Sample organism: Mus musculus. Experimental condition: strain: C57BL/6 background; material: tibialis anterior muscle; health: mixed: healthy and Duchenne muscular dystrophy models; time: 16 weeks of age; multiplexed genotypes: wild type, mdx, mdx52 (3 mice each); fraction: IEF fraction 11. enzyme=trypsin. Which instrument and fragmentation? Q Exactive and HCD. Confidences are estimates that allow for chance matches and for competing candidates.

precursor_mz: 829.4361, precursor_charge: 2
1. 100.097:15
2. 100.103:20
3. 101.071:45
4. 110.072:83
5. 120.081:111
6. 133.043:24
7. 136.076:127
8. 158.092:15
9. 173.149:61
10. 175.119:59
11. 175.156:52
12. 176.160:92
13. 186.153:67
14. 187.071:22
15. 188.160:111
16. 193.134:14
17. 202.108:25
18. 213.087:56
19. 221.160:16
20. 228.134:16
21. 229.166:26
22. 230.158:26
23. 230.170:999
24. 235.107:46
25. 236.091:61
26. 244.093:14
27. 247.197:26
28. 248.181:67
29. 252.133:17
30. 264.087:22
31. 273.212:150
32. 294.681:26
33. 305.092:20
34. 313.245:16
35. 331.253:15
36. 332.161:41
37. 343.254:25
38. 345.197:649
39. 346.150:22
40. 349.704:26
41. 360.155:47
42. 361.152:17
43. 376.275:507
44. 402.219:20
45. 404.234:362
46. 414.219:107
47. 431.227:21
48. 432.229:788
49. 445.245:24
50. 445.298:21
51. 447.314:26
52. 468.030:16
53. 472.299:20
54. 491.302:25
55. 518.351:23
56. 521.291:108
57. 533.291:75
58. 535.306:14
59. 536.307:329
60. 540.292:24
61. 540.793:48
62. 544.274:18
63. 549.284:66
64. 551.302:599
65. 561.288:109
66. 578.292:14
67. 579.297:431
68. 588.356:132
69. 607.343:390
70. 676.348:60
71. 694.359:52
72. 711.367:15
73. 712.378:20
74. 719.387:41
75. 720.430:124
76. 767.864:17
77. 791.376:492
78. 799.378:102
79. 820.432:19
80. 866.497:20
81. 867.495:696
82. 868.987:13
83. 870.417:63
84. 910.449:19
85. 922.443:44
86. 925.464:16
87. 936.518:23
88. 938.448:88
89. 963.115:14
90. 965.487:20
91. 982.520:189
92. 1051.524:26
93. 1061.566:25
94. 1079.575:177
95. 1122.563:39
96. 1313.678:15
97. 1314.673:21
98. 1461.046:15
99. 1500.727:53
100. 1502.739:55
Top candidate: [TMT6plex]-DSFPN[Deamidated]FLAC[Carbamidomethyl]K[TMT6plex] (secure)
Intensity explained: 74%; Bond coverage: 9 of 9
Peak assignments:
y1+ +K[TMT6plex]	376.275
y2+ +C[Carbamidomethyl]	536.307
y3+ +A	607.343
y4+ +L	720.430
y5+ +F	867.495
y6+ +N[Deamidated]	982.520
y7+ +P	1079.575
y7++	540.292
y9+ +SF	1313.678
b1+ +[TMT6plex]-D	345.197
b2+ +S	432.229
b3+ +F	579.297
b4+ +P	676.348
b5+ +N[Deamidated]	791.376
b6+ +F	938.448
b7+ +L	1051.524
b8+ +A	1122.563
y6-NH3+	965.487
b2-H2O+	414.219
b3-H2O+	561.288
a2+	404.234
a3+	551.302
a6+	910.449
precursor-H2O++	820.432
internal-PN[Deamidated]	213.087
internal-SF	235.107
internal-SFP	332.161
internal-FPN[Deamidated]	360.155
internal-PN[Deamidated]FLA	544.274
imm. F	120.081
imm. C(cam)	133.043
cleaved tag	230.170
y9+ M+1	1314.673